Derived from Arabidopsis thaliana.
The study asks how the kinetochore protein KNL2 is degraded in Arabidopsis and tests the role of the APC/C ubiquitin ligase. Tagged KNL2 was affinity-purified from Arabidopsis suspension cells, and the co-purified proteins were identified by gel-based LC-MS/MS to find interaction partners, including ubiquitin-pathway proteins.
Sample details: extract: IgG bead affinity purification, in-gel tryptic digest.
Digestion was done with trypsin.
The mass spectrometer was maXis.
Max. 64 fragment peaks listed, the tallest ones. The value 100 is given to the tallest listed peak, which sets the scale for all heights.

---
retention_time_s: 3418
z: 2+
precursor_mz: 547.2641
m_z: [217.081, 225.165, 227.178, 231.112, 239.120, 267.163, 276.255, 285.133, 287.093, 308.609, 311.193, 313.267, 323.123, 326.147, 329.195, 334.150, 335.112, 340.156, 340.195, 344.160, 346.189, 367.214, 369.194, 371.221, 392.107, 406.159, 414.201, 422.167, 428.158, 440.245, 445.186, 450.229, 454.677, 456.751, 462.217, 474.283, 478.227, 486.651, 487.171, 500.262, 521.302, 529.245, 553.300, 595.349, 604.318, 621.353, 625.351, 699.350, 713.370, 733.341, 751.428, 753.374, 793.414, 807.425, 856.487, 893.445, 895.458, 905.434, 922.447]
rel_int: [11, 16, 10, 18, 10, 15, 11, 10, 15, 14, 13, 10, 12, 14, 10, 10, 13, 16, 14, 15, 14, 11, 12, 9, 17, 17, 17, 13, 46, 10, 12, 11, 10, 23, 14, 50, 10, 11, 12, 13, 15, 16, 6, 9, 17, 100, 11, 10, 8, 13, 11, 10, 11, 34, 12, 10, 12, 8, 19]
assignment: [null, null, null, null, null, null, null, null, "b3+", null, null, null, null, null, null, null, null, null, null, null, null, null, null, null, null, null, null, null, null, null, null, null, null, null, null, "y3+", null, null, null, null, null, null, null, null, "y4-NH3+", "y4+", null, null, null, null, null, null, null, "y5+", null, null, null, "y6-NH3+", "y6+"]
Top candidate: GNDWFWIR, probability 0.99
Modifications: none
Molecular formula: C53H68N14O12
Calculated monoisotopic mass: 1092.5141 Da
Precursor mass error: -0.4 ppm
Matched intensity: 26%
Backbone bonds with an ion: 4 of 7
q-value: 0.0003
Neutral mass: 1092.514 Da
Order not fixed by the main ion series: G1-N2, W6-R8